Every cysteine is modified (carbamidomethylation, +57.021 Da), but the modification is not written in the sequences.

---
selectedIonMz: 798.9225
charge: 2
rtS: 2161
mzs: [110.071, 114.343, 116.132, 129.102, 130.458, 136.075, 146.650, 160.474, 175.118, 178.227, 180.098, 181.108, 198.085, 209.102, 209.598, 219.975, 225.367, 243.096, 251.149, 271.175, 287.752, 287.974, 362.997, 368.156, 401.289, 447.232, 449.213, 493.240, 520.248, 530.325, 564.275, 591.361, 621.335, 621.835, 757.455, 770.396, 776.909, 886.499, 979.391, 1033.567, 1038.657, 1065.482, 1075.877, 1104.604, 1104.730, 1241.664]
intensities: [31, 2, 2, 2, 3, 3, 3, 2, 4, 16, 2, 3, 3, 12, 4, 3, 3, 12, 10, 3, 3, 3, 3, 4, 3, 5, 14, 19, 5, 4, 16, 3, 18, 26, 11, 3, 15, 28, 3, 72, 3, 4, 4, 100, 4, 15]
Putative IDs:
1. (+26.02)-TDLHAFENLEIIR	90%
PTMs: an acetaldehyde adduct on the N-terminus
Theoretical neutral mass: 1595.8308 Da
Error: -0.2 ppm
Explained intensity: 76%
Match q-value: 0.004
Protein's organism: Homo sapiens
Matched peaks: {"110.07": "imm. H", "175.12": "y1", "181.11": "internal-HA-CO", "209.10": "internal-HA", "243.10": "b2", "251.15": "internal-LH", "271.18": "y2-NH3", "401.29": "y3", "493.24": "b4", "530.33": "y4", "564.28": "b5", "621.34": "y10^2", "621.84": "y10^2+i", "757.46": "y6", "886.50": "y7", "1033.57": "y8", "1104.60": "y9", "1241.66": "y10"}

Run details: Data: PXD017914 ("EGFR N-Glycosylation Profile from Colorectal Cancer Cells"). Organism: Homo sapiens. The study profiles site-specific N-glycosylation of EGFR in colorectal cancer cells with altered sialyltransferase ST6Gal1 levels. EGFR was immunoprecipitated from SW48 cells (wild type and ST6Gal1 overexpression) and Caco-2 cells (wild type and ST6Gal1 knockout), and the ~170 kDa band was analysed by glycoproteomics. EGFR immunoprecipitation, SDS-PAGE, excision of ~170 kDa band, reduction/alkylation, in-gel trypsin digestion; C18 nano-LC on Orbitrap Fusion Lumos, DDA top-10 HCD with HexNAc oxonium ion (m/z 204.087) product-ion-triggered HCD/CID scans. Recorded for this sample: material: EGFR immunoprecipitate from colorectal cancer cells (in-gel digest); extract: EGFR immunoprecipitation, ~170 kDa gel band. The peptides result from digestion with trypsin. Fragmentation technique: HCD.